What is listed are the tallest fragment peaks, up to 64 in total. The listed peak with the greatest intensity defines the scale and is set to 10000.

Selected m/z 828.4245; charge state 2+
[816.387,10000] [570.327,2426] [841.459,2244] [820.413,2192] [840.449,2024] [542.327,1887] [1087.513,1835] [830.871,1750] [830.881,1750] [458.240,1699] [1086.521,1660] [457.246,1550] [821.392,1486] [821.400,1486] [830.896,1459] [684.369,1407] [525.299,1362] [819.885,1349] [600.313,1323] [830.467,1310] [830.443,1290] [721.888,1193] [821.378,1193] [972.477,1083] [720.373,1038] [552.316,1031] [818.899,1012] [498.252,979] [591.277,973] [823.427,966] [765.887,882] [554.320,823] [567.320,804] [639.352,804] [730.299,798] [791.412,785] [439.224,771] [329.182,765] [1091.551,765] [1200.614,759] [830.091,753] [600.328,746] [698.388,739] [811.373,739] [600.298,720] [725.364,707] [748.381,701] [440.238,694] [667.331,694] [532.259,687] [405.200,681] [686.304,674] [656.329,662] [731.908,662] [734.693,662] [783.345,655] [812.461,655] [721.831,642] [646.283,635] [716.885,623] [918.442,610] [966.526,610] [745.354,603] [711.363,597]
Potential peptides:
1) GSALGALNGVPQWEEK (90%)
Chemical formula: C73H114N20O24
Theoretical neutral mass: 1654.8315 Da
Precursor error: +1.8 ppm
Share of listed intensity explained: 39%
Bond coverage: 7 of 15
Protein match: Elongation factor Tu (tuf, A0A076J1Z5)
Protein positions: 173-188
Neutral mass: 1654.834 Da
Order not shown by the fragments: G1-L4, G5-A6, G9-V10, P11-Q12, E14-K16
Fragment matches: y3 at 405.200, y4 at 591.277, y6 at 816.387, y8 at 972.477, y9 at 1086.521, y10^2+ at 600.313, b4 at 329.182, b6 at 457.246, b7 at 570.327, b8 at 684.369, b10 at 840.449, b6-H2O at 439.224, b7-H2O at 552.316, b8-NH3 at 667.331, b10-NH3 at 823.427, a7 at 542.327, a10 at 812.461

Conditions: The biological material was derived from Phocaeicola dorei CL02T00C15. Experimental condition: strain: CL02T00C15; medium: SAB+ broth. Protein digestion was performed with trypsin. The peptides were measured on timsTOF Pro.